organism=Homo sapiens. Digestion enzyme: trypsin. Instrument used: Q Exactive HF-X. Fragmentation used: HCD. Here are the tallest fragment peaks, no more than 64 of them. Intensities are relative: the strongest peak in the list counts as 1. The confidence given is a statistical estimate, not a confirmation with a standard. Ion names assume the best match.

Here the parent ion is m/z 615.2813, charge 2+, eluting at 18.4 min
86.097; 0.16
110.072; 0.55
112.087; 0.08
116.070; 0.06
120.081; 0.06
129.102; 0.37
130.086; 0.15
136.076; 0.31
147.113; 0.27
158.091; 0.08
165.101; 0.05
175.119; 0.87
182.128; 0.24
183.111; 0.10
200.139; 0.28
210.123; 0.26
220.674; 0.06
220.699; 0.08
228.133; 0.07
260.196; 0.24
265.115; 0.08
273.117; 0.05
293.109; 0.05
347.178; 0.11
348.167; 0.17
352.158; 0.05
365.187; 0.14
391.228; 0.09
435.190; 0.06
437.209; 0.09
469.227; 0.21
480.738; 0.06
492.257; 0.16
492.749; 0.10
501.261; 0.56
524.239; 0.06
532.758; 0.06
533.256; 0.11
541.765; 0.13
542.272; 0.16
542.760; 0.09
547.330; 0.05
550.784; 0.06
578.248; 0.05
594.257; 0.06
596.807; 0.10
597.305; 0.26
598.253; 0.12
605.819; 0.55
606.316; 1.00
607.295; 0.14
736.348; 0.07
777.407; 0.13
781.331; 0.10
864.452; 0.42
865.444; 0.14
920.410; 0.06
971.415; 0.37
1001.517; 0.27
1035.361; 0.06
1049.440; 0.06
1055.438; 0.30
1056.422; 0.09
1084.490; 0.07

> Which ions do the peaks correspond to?
y1 = 175.119, y4 = 524.239, y6 = 781.331, y7(2+) = 469.227, b2 = 293.109, b4 = 578.248, b6(2+) = 435.190, b8 = 1055.438, y1-17 = 158.091, y2-17 = 273.117, y7-17 = 920.410, y8-17 = 1049.440, a2 = 265.115, Imm-R-17 = 112.087, Imm-Y = 136.076

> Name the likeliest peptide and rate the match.
YEREQYADR (99%)

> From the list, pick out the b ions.
b2, b4, b6 and b8.

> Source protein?
RNA-binding protein 4 (RBM4, Q9BWF3), residues 350 to 358.

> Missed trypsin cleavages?
The count is 1, after R3.